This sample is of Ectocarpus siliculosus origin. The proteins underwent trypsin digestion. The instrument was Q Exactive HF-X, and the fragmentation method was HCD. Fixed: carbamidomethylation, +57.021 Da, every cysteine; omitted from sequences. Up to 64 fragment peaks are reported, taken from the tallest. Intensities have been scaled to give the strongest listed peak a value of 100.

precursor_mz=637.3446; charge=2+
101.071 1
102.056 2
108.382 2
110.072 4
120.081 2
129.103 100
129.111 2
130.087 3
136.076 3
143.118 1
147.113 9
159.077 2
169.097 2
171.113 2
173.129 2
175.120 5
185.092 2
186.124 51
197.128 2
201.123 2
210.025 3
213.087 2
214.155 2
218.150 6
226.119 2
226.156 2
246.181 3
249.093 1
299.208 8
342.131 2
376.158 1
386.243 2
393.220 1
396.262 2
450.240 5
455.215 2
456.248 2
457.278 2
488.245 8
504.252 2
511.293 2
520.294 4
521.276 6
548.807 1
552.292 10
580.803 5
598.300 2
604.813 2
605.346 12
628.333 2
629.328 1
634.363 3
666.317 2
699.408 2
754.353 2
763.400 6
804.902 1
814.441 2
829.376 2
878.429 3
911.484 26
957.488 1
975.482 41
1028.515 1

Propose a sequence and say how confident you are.
#1 LGKPDEIAGM(ox)VK, probability 99%

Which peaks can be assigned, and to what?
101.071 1 n/a
102.056 2 Imm-E
108.382 2 n/a
110.072 4 n/a
120.081 2 n/a
129.103 100 y1-18
129.111 2 n/a
130.087 3 y1-17
136.076 3 n/a
143.118 1 a2
147.113 9 y1
159.077 2 n/a
169.097 2 n/a
171.113 2 b2
173.129 2 n/a
175.120 5 n/a
185.092 2 n/a
186.124 51 n/a
197.128 2 n/a
201.123 2 n/a
210.025 3 n/a
213.087 2 n/a
214.155 2 n/a
218.150 6 n/a
226.119 2 n/a
226.156 2 n/a
246.181 3 y2
249.093 1 n/a
299.208 8 b3
342.131 2 internal PDE
376.158 1 n/a
386.243 2 y4-64
393.220 1 y3
396.262 2 b4
450.240 5 y4
455.215 2 internal PDEI
456.248 2 y9-64(2+)
457.278 2 y5-64
488.245 8 y9(2+)
504.252 2 y5-17
511.293 2 b5
520.294 4 y10-64(2+)
521.276 6 y5
548.807 1 y11-64(2+)
552.292 10 y10(2+)
580.803 5 y11(2+)
598.300 2 n/a
604.813 2 n/a
605.346 12 precursor-64(2+)
628.333 2 n/a
629.328 1 n/a
634.363 3 y6
666.317 2 n/a
699.408 2 y7-64
754.353 2 n/a
763.400 6 y7
804.902 1 n/a
814.441 2 n/a
829.376 2 n/a
878.429 3 y8
911.484 26 y9-64
957.488 1 n/a
975.482 41 y9
1028.515 1 b10

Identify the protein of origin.
3-oxoacyl-[acyl-carrier-protein] reductase (Esi_0002_0211, D7FQ82), residues 255 to 266.